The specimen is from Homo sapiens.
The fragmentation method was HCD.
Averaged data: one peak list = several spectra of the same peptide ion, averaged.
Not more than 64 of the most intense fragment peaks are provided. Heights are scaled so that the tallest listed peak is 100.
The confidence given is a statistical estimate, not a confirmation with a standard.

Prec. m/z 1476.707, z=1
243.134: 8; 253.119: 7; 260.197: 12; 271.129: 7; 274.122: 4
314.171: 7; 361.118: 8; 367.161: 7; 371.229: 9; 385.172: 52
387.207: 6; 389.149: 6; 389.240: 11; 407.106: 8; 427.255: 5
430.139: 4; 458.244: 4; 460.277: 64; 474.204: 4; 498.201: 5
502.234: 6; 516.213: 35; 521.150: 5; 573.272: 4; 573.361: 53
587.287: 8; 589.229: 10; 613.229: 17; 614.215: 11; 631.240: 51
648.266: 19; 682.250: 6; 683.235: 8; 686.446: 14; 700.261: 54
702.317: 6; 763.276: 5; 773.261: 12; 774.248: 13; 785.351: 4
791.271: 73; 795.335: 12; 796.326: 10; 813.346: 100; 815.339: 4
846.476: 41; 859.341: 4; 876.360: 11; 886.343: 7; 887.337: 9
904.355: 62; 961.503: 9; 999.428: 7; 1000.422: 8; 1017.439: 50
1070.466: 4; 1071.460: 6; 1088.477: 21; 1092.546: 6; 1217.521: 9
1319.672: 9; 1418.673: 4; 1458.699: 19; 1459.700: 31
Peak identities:
- 791.271: b6
- 460.277: y4
- 904.355: b7
- 573.361: y5
- 385.172: b3
- 631.240: b5
- 1017.439: b8
- 846.476: y7
- 516.213: b4
- 1459.700: precursor-H2O M+1
- 1088.477: b9
- 1458.699: precursor-H2O
- 686.446: y6
- 774.248: b6-NH3
- 260.197: y2
- 773.261: b6-H2O
- 876.360: a7
- 389.240: y3
- 887.337: b7-NH3
- 1319.672: y11
- 1217.521: b10
- 371.229: y3-H2O
- 961.503: y8
- 361.118: int NMD
- 243.134: a2
- 407.106: int MDC(+57.02)
- 1000.422: b8-NH3
- 886.343: b7-H2O
- 999.428: b8-H2O
- 314.171: int IAE
- 271.129: b2
- 502.234: int DC(+57.02)II
- 389.149: int DC(+57.02)I
- 387.207: int C(+57.02)II
- 1092.546: y9
- 763.276: a6
- 521.150: int NMDC(+57.02)
- 427.255: int IIAE
- 274.122: int C(+57.02)I
- 474.204: int LNMD
- 1070.466: b9-H2O
- 458.244: int C(+57.02)IIA
Best hit: (+42.01)-DLNMDC(+57.02)IIAEIK (high, 99%)
Mods: acetylation on the N-terminus and carbamidomethylation on C6 | Calculated monoisotopic mass: 1475.7000 Da | Matched intensity: 72%